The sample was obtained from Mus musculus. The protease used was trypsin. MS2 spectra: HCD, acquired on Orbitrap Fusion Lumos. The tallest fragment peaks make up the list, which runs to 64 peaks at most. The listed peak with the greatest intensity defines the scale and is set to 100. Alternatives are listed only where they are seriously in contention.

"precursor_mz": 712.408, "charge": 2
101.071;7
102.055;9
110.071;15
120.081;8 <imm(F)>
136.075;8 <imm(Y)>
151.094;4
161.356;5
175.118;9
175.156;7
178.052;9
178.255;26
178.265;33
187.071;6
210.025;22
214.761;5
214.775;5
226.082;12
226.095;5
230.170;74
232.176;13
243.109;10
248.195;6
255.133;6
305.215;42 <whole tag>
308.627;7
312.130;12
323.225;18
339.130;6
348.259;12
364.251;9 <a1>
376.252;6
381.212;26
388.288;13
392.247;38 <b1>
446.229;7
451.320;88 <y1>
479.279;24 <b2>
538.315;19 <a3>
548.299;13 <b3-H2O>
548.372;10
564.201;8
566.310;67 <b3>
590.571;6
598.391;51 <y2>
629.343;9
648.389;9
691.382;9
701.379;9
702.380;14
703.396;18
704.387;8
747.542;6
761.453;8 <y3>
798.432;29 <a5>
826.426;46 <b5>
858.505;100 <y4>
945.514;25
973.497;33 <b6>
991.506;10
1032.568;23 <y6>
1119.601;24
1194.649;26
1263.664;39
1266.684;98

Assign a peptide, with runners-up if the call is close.
(+304.21)-SSSPYFK(+304.21)
Posterior probability: 99%

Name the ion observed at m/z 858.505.
Assignment for m/z 858.505: y4, i.e. the last 4 residues (PYFK), charge 1+.

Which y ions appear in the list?
y1, y2, y3, y4 and y6.

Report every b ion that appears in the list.
b1, b2, b3, b5 and b6.

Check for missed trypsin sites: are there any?
There are none.